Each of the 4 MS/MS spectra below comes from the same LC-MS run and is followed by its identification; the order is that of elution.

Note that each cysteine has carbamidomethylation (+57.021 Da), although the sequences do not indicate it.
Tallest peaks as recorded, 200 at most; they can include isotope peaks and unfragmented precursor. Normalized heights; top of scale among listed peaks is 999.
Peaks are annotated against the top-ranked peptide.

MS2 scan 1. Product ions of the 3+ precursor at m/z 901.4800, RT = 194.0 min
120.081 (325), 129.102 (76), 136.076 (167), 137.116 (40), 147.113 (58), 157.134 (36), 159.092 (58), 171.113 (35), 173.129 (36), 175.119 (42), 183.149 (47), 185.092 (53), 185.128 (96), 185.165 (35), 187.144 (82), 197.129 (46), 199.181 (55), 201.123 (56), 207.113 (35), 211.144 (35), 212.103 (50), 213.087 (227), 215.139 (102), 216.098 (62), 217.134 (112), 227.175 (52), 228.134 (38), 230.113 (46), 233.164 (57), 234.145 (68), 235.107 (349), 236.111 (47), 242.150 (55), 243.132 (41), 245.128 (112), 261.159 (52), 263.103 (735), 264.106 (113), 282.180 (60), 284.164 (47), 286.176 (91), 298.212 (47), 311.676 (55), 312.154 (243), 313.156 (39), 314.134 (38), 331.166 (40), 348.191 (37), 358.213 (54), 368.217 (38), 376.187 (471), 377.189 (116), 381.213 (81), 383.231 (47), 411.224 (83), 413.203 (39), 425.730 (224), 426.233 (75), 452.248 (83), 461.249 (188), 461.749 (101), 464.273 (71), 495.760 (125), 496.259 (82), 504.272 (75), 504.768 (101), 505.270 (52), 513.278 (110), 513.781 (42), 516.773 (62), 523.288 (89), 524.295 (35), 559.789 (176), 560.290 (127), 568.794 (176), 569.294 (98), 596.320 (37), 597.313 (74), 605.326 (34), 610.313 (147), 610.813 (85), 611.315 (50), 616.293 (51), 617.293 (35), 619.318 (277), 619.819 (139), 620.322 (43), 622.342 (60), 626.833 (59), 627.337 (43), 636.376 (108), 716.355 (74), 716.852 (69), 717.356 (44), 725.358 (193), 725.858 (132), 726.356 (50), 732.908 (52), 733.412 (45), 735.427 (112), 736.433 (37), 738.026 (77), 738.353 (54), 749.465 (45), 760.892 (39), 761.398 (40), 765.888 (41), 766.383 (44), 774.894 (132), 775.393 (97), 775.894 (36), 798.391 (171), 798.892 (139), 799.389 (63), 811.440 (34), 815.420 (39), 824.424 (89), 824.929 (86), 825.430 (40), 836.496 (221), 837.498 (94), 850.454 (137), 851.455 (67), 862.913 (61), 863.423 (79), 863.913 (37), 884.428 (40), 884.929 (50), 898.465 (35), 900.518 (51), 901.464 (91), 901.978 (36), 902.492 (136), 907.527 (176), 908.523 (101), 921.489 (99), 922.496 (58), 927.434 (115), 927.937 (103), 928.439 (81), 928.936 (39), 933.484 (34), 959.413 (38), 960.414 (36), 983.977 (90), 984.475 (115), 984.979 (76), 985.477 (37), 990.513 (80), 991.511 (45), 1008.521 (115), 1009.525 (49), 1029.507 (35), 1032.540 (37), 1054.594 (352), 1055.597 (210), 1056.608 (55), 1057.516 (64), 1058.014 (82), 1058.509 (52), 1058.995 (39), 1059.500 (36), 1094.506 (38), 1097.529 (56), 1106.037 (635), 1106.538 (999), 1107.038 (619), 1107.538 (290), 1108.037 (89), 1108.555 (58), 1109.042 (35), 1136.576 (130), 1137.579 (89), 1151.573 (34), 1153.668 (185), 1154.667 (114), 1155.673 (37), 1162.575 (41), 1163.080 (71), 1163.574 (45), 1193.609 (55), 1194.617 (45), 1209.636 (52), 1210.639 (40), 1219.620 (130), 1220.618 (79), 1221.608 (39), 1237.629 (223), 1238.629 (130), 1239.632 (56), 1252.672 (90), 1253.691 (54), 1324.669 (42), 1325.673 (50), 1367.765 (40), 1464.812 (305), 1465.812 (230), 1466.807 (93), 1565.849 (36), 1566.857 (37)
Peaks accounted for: 147.113: y1 +K, 234.145: y2 +S, 381.213: y3 +F, 452.248: y4 +A, 523.288: y5 +A, 636.376: y6 +L, 836.496: y8 +SI, 907.527: y9 +A, 1054.594: y10 +F, 1153.668: y11 +V, 1367.765: y13 +DV, 1464.812: y14 +P, 732.908: y14^2, 1565.849: y15 +T, 464.273: b4, 622.342: b6 +SA, 311.676: b6^2, 735.427: b7 +I, 368.217: b7^2, 850.454: b8 +D, 425.730: b8^2, 921.489: b9 +A, 461.249: b9^2, 1008.521: b10 +S, 504.768: b10^2, 1136.576: b11 +Q, 568.794: b11^2, 1237.629: b12 +T, 619.318: b12^2, 725.358: b14^2 +PD, 774.894: b15^2 +V, 824.424: b16^2 +V, 933.484: b18^2 +FA, 129.102: y1-H2O, 990.513: b10-H2O, 495.760: b10-H2O^2, 559.789: b11-H2O^2, 1219.620: b12-H2O, 610.313: b12-H2O^2, 716.355: b14-H2O^2, 765.888: b15-H2O^2, 766.383: b15-NH3^2, 815.420: b16-H2O^2, 1209.636: a12, 157.134: AI-CO internal, 171.113: GI internal, 173.129: SI-CO internal, 185.092: PD-CO internal, 185.128: AI internal, 199.181: IL-CO internal, 201.123: SI internal, 207.113: FS-CO internal, 212.103: QT-H2O internal, 213.087: PD internal, 216.098: SQ internal, 227.175: IL internal, 230.113: QT internal, 235.107: FS internal, 298.212: ILA internal, 312.154: PDV internal, 314.134: TPD internal, 411.224: PDVV internal, 413.203: TPDV internal, 120.081: Imm-F, 236.111: FS internal+i, 313.156: PDV internal+i, 426.233: b8^2+i, 461.749: b9^2+i, 496.259: b10-H2O^2+i, 505.270: b10^2+i, 524.295: y5+i, 560.290: b11-H2O^2+i, 569.294: b11^2+i, 610.813: b12-H2O^2+i, 611.315: b12-H2O^2+2i, 619.819: b12^2+i, 620.322: b12^2+2i, 716.852: b14-H2O^2+i, 717.356: b14-H2O^2+2i, 725.858: b14^2+i, 726.356: b14^2+2i, 733.412: y14^2+i, 736.433: b7+i, 775.393: b15^2+i, 775.894: b15^2+2i, 824.929: b16^2+i, 825.430: b16^2+2i, 837.498: y8+i, 851.455: b8+i, 908.523: y9+i, 922.496: b9+i, 991.511: b10-H2O+i, 1009.525: b10+i, 1055.597: y10+i, 1056.608: y10+2i, 1137.579: b11+i, 1154.667: y11+i, 1155.673: y11+2i, 1210.639: a12+i, 1220.618: b12-H2O+i, 1238.629: b12+i, 1239.632: b12+2i, 1465.812: y14+i, 1466.807: y14+2i, 1566.857: y15+i
Likeliest peptide: RGIHSAIDASQTPDVVFASILAAFSK as its M+1 isotope [good]
Modifications: none; Monoisotopic mass: 2700.4235 Da; From protein: Adenylate kinase 2, mitochondrial (AK2, P54819); Organism: Homo sapiens

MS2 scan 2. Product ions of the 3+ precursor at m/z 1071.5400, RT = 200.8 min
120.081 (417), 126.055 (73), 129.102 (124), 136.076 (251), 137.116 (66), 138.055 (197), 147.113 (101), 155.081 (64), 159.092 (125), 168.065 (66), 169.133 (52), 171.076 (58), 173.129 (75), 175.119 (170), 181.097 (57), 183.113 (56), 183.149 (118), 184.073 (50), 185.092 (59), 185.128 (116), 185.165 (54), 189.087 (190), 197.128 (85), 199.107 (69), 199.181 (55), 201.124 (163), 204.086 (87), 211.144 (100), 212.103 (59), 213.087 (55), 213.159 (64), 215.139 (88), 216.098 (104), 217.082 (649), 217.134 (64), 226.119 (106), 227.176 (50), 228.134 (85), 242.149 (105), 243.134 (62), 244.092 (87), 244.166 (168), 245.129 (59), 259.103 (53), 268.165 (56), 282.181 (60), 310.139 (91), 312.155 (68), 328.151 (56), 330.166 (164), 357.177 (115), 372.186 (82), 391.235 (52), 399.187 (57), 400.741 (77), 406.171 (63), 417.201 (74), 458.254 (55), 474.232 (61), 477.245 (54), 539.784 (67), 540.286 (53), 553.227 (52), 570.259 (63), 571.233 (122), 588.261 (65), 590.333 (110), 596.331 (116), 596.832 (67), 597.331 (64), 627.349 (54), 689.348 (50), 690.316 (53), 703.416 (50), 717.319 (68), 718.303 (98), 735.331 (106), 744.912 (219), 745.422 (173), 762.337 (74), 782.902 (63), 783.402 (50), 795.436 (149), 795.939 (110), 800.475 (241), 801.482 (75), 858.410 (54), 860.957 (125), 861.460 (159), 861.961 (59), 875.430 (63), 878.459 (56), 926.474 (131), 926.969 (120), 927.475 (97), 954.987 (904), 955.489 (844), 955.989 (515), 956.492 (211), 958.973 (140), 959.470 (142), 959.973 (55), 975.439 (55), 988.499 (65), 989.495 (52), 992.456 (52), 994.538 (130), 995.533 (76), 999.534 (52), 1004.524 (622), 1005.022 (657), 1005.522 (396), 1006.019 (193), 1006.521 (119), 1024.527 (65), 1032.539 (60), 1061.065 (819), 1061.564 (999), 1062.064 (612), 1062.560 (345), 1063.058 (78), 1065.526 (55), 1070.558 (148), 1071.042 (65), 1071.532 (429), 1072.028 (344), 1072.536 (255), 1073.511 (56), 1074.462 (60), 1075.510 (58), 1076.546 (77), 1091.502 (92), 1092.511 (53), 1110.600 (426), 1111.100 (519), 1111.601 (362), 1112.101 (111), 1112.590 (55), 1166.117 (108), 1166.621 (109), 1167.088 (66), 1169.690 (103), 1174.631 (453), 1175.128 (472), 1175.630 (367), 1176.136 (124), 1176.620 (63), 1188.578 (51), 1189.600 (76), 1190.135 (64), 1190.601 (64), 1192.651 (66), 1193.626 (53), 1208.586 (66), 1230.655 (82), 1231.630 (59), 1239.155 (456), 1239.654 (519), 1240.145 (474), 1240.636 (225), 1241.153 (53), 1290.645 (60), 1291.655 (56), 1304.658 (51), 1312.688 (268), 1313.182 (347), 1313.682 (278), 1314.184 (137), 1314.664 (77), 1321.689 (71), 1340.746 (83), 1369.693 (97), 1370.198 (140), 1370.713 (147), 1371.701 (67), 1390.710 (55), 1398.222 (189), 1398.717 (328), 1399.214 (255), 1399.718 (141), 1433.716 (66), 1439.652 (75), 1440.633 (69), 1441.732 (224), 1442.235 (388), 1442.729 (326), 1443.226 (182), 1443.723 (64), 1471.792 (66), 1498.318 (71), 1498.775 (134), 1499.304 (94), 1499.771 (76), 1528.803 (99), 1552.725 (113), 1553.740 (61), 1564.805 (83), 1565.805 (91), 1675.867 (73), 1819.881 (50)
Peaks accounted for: 175.119: y1 +R, 800.475: y6, 400.741: y6^2, 458.254: y7^2 +D, 539.784: y8^2 +Y, 596.331: y9^2 +L, 744.912: y12^2 +PTV, 795.436: y13^2 +T, 860.957: y14^2 +M, 926.474: y15^2 +M, 954.987: y16^2 +G, 1004.524: y17^2 +V, 1061.065: y18^2 +I, 1110.600: y19^2 +V, 1174.631: y20^2 +Q, 1239.155: y21^2 +E, 1312.688: y22^2 +F, 1369.693: y23^2 +N, 1398.222: y24^2 +G, 1441.732: y25^2 +S, 217.082: b2 +SE, 330.166: b3 +L, 417.201: b4 +S, 588.261: b6 +GN, 735.331: b7 +F, 1091.502: b10 +EQV, 1471.792: y12-NH3, 1166.117: y20-NH3^2, 312.155: b3-H2O, 399.187: b4-H2O, 571.233: b6-NH3, 717.319: b7-H2O, 718.303: b7-NH3, 189.087: a2, 1065.526: precursor-NH3^3, 173.129: LS-CO internal, 181.097: TP-H2O internal, 183.113: LS-H2O internal, 185.165: VI-CO internal, 199.107: TP internal, 201.124: LS internal, 213.159: VI internal, 215.139: EL-CO internal, 228.134: QV internal, 243.134: EL internal, 259.103: SGN internal, 357.177: EQV internal, 372.186: LSGN internal, 406.171: SGNF internal, 689.348: PTVLYD internal, 120.081: Imm-F, 136.076: Imm-Y, 540.286: y8^2+i, 596.832: y9^2+i, 597.331: y9^2+2i, 795.939: y13^2+i, 801.482: y6+i, 861.460: y14^2+i, 861.961: y14^2+2i, 926.969: y15^2+i, 927.475: y15^2+2i, 955.489: y16^2+i, 955.989: y16^2+2i, 956.492: y16^2+3i, 1005.022: y17^2+i, 1005.522: y17^2+2i, 1006.019: y17^2+3i, 1061.564: y18^2+i, 1062.064: y18^2+2i, 1062.560: y18^2+3i, 1092.511: b10+i, 1111.100: y19^2+i, 1111.601: y19^2+2i, 1112.101: y19^2+3i, 1166.621: y20-NH3^2+i, 1175.128: y20^2+i, 1175.630: y20^2+2i, 1176.136: y20^2+3i, 1239.654: y21^2+i, 1240.145: y21^2+2i, 1240.636: y21^2+3i, 1313.182: y22^2+i, 1313.682: y22^2+2i, 1314.184: y22^2+3i, 1370.198: y23^2+i, 1398.717: y24^2+i, 1399.214: y24^2+2i, 1399.718: y24^2+3i, 1442.235: y25^2+i, 1442.729: y25^2+2i, 1443.226: y25^2+3i
Likeliest peptide: SELSGNFEQVIVGMMTPTVLYDVQELRR as its M+1 isotope [good]
Modifications: none; Monoisotopic mass: 3210.6053 Da; From protein: Annexin A4 (ANXA4, P09525); Organism: Homo sapiens

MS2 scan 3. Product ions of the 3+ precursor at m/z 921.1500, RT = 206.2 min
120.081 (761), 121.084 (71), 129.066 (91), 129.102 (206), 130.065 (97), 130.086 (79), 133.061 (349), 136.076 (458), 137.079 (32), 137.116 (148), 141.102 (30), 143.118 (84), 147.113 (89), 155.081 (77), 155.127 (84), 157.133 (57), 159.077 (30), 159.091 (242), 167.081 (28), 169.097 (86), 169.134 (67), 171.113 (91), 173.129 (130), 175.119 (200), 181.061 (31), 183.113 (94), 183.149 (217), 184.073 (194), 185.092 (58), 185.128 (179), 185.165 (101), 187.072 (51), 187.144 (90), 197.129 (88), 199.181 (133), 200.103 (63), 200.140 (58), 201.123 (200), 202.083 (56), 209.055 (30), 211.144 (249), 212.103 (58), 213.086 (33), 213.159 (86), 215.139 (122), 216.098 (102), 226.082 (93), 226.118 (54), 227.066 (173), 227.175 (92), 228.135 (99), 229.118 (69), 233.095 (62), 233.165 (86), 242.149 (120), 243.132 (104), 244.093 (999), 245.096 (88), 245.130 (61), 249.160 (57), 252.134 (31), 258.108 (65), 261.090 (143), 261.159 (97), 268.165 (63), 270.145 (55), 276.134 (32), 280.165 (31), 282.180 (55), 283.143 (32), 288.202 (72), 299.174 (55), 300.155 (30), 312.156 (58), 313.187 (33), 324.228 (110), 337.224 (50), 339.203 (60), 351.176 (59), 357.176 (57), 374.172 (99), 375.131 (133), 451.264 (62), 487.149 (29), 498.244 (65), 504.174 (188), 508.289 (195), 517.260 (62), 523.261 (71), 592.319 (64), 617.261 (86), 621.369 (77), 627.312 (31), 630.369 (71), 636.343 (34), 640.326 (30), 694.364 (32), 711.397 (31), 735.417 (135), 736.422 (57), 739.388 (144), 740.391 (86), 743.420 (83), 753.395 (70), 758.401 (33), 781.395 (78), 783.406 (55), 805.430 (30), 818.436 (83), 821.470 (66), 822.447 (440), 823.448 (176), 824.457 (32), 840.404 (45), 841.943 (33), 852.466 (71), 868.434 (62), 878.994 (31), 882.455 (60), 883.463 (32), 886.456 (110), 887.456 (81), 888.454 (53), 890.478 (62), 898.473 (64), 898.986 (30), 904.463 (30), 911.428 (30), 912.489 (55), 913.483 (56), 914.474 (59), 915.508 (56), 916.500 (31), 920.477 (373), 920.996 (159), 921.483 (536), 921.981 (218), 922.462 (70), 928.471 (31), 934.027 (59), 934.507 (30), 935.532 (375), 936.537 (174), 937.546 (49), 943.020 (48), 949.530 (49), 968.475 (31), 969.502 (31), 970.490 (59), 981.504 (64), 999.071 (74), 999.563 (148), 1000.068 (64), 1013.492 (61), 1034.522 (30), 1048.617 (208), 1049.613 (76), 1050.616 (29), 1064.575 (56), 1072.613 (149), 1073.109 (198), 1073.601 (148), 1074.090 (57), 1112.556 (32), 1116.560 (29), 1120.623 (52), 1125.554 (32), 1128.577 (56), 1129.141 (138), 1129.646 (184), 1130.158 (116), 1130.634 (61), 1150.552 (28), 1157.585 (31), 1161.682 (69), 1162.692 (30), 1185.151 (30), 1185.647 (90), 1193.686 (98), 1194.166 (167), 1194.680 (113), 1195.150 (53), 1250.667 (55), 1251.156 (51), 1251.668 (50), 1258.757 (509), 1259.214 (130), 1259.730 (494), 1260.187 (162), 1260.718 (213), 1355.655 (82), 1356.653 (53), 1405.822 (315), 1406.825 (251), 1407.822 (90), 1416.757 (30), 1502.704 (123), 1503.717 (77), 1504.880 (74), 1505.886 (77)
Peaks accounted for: 175.119: y1 +R, 288.202: y2 +L, 451.264: y3 +Y, 508.289: y4 +G, 621.369: y5 +L, 735.417: y6 +N, 822.447: y7 +S, 935.532: y8 +L, 1048.617: y9 +L, 1161.682: y10 +L, 1258.757: y11 +P, 1405.822: y12 +F, 1504.880: y13 +V, 821.470: y14^2 +H, 999.071: y17^2 +LQN, 1072.613: y18^2 +F, 1129.141: y19^2 +L, 1193.686: y20^2 +E, 244.093: b2 +DQ, 375.131: b3 +M, 504.174: b4 +E, 617.261: b5 +L, 1355.655: b11, 1502.704: b12 +F, 913.483: b15^2 +PLL, 805.430: y7-NH3, 934.027: y16-NH3^2, 1120.623: y19-NH3^2, 1185.151: y20-NH3^2, 1250.667: y21-NH3^2, 226.082: b2-H2O, 227.066: b2-NH3, 487.149: b4-NH3, 904.463: b15-H2O^2, 216.098: a2, 143.118: LG-CO internal, 171.113: LG internal, 173.129: LS-CO internal, 183.113: LS-H2O internal, 183.149: PL-CO internal, 184.073: SN-H2O internal, 199.181: LL-CO internal, 200.140: NL-CO internal, 201.123: LS internal, 202.083: SN internal, 211.144: PL internal, 215.139: EL-CO internal, 227.175: LL internal, 228.135: NL internal, 233.095: ME-CO internal, 233.165: LF-CO internal, 242.149: LQ internal, 243.132: EL internal, 245.130: FP internal, 261.090: ME internal, 261.159: LF internal, 324.228: PLL internal, 351.176: NHV internal, 374.172: MEL internal, 498.244: NHVF internal, 120.081: Imm-F, 136.076: Imm-Y, 121.084: Imm-F+i, 137.079: Imm-Y+i, 245.096: b2+i, 736.422: y6+i, 823.448: y7+i, 824.457: y7+2i, 936.537: y8+i, 937.546: y8+2i, 1049.613: y9+i, 1050.616: y9+2i, 1073.109: y18^2+i, 1129.646: y19^2+i, 1130.158: y19^2+2i, 1162.692: y10+i, 1185.647: y20-NH3^2+i, 1356.653: b11+i, 1406.825: y12+i, 1407.822: y12+2i, 1503.717: b12+i, 1505.886: y13+i
Likeliest peptide: DQMELFLQNHVFPLLLSNLGYLR as its M+1 isotope [good]
Modifications: none; Monoisotopic mass: 2759.4469 Da; From protein: Importin-8 (IPO8, O15397); Organism: Homo sapiens

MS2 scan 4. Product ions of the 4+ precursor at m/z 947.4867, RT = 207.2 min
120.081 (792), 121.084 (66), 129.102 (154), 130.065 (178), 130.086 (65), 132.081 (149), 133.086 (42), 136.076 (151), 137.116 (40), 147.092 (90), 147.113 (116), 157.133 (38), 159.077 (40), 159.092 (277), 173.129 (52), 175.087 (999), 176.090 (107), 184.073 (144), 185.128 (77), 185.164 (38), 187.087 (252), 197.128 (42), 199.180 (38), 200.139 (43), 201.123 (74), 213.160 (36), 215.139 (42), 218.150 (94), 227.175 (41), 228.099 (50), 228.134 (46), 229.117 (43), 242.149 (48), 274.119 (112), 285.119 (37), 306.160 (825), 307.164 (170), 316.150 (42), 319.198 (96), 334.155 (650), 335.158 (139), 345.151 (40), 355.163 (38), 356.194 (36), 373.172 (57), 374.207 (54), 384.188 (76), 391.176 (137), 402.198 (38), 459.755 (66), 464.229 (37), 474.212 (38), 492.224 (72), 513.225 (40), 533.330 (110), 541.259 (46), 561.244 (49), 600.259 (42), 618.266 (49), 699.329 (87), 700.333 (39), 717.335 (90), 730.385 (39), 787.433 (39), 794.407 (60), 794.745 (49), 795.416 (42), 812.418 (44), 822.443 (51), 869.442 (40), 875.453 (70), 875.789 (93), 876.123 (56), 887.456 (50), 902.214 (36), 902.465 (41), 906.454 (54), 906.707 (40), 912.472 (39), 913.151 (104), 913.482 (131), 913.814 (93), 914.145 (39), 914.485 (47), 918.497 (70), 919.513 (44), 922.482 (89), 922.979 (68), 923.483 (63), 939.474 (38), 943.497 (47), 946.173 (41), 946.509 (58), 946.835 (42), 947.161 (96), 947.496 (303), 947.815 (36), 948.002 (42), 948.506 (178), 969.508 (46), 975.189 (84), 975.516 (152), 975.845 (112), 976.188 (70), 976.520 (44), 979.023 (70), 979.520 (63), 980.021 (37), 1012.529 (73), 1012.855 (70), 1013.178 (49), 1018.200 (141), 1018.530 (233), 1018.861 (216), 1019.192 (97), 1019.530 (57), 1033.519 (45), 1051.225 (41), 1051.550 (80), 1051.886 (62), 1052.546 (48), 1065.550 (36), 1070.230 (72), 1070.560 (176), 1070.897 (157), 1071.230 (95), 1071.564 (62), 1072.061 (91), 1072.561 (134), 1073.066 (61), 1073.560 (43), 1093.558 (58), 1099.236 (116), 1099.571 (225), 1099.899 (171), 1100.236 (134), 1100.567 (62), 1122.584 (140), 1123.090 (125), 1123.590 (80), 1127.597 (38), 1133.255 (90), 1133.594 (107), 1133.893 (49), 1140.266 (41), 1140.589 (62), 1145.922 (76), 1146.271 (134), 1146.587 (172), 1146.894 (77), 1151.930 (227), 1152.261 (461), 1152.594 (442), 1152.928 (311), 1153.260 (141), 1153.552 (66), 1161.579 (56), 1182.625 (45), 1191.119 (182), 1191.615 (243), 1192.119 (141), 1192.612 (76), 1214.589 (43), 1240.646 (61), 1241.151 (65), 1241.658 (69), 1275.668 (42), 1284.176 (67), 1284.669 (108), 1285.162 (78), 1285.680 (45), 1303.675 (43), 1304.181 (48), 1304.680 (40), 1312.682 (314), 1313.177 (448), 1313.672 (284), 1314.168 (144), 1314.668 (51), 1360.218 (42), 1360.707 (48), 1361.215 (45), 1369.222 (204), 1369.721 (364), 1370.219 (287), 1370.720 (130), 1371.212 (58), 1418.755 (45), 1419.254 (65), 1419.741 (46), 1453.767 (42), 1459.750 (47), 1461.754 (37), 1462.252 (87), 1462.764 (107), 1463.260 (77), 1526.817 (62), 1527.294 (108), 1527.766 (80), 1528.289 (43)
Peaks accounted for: 147.113: y1 +K, 218.150: y2 +A, 319.198: y3 +T, 533.330: y5 +TL, 918.497: y8 +NRD, 459.755: y8^2, 1033.519: y9 +D, 1161.579: y10 +Q, 1459.750: y13 +NAL, 730.385: y13^2, 822.443: y15^2 +AI, 922.482: y17^2 +AE, 979.023: y18^2 +L, 1072.061: y19^2 +W, 1122.584: y20^2 +T, 1191.119: y21^2 +H, 794.407: y21^3, 1240.646: y22^2 +V, 1284.176: y23^2 +S, 1312.682: y24^2 +G, 875.453: y24^3, 1369.222: y25^2 +I, 913.151: y25^3, 1418.755: y26^2 +V, 1462.252: y27^2 +S, 975.189: y27^3, 1526.817: y28^2 +E, 1018.200: y28^3, 1051.225: y29^3 +V, 1070.230: y30^3 +G, 1099.236: y31^3 +S, 1151.930: y33^3 +GT, 334.155: b2 +FW, 391.176: b3 +G, 492.224: b4 +T, 129.102: y1-H2O, 130.086: y1-NH3, 200.139: y2-H2O, 201.123: y2-NH3, 787.433: y7-NH3, 1275.668: y23-NH3^2, 1303.675: y24-H2O^2, 1360.218: y25-H2O^2, 1453.767: y27-NH3^2, 316.150: b2-H2O, 373.172: b3-H2O, 474.212: b4-H2O, 561.244: b5-H2O, 618.266: b6-H2O, 717.335: b7-H2O, 306.160: a2, 464.229: a4, 157.133: LA-CO internal, 159.077: GT internal, 185.128: LA internal, 185.164: VI-CO internal, 197.128: TL-H2O internal, 213.160: VI internal, 215.139: TL internal, 228.134: IN internal, 229.117: VE internal, 242.149: LQ internal, 120.081: Imm-F, 159.092: Imm-W, 121.084: Imm-F+i, 307.164: a2+i, 335.158: b2+i, 794.745: y21^3+i, 875.789: y24^3+i, 876.123: y24^3+2i, 913.482: y25^3+i, 913.814: y25^3+2i, 914.145: y25^3+3i, 922.979: y17^2+i, 923.483: y17^2+2i, 975.516: y27^3+i, 975.845: y27^3+2i, 979.520: y18^2+i, 980.021: y18^2+2i, 1018.530: y28^3+i, 1018.861: y28^3+2i, 1019.192: y28^3+3i, 1070.560: y30^3+i, 1070.897: y30^3+2i, 1071.230: y30^3+3i, 1072.561: y19^2+i, 1073.066: y19^2+2i, 1073.560: y19^2+3i, 1099.571: y31^3+i, 1099.899: y31^3+2i, 1100.236: y31^3+3i, 1123.090: y20^2+i, 1123.590: y20^2+2i, 1152.261: y33^3+i, 1152.594: y33^3+2i, 1152.928: y33^3+3i, 1191.615: y21^2+i, 1192.119: y21^2+2i, 1192.612: y21^2+3i, 1241.151: y22^2+i, 1241.658: y22^2+2i, 1284.669: y23^2+i, 1285.162: y23^2+2i, 1304.181: y24-H2O^2+i, 1304.680: y24-H2O^2+2i, 1313.177: y24^2+i, 1313.672: y24^2+2i, 1314.168: y24^2+3i, 1369.721: y25^2+i, 1370.219: y25^2+2i, 1370.720: y25^2+3i, 1419.254: y26^2+i, 1462.764: y27^2+i, 1463.260: y27^2+2i
Likeliest peptide: FWGTSGVESVIGSVHTWLAEAINALQDNRDTLTAK [firm]
Modifications: none; Monoisotopic mass: 3785.9013 Da; Mass error: +4.3 ppm; From protein: Glypican-1 (GPC1, P35052); Organism: Homo sapiens

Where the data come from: The material is from Homo sapiens. enzyme=trypsin. Fragment ions were generated by HCD.